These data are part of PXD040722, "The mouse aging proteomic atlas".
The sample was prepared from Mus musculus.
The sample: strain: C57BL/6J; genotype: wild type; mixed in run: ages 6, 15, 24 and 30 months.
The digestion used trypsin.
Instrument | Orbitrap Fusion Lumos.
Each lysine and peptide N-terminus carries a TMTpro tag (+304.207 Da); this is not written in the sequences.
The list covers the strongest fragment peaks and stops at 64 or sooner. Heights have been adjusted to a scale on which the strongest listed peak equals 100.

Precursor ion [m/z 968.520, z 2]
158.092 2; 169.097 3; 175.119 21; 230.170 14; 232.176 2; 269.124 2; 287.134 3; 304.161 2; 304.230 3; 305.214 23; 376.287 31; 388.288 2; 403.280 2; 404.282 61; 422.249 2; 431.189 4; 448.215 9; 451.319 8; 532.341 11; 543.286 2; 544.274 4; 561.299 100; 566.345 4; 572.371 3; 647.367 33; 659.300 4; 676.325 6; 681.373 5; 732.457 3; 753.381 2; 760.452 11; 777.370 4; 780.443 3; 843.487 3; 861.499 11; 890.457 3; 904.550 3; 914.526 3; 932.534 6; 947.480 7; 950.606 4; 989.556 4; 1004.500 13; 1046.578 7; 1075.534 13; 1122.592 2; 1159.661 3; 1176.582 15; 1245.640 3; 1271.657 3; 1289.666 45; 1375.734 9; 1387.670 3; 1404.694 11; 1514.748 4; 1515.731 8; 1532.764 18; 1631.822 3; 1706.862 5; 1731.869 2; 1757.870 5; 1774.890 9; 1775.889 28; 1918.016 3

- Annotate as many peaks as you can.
    561.299 y5
  404.282 b1
  1289.666 y13
  647.367 b3
  376.287 a1
  305.214 cleaved tag
  175.119 y1
  1532.764 y15
  1176.582 y12
  1004.500 y10
  1075.534 y11
  1404.694 y14
  532.341 b2
  760.452 b4
  861.499 b5
  1375.734 b11
  448.215 y4
  1515.731 y15-NH3
  1046.578 b8
  947.480 y9
  676.325 y6
  932.534 b6
  989.556 b7
  777.370 y7
  544.274 y5-NH3
  659.300 y6-NH3
  1514.748 y15-H2O
  431.189 y4-NH3
  732.457 a4
  1271.657 y13-H2O
  843.487 b5-H2O
  1159.661 b9
  287.134 y2-NH3
  890.457 y8
  914.526 b6-H2O
  1387.670 y14-NH3
  304.161 y2
  158.092 y1-NH3
  543.286 y5-H2O

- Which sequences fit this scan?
  VQDLTAGGITDIGSER - 0.99

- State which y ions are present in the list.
  y1, y2, y4, y5, y6, y7, y8, y9, y10, y11, y12, y13, y14 and y15.

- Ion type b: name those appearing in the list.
  b1, b2, b3, b4, b5, b6, b7, b8, b9 and b11.

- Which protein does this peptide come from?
  Alpha-taxilin (Txlna, Q6PAM1), residues 485 to 500.

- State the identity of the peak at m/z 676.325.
  At m/z 676.325: y6, corresponding to the last 6 residues (DIGSER), charge 1+.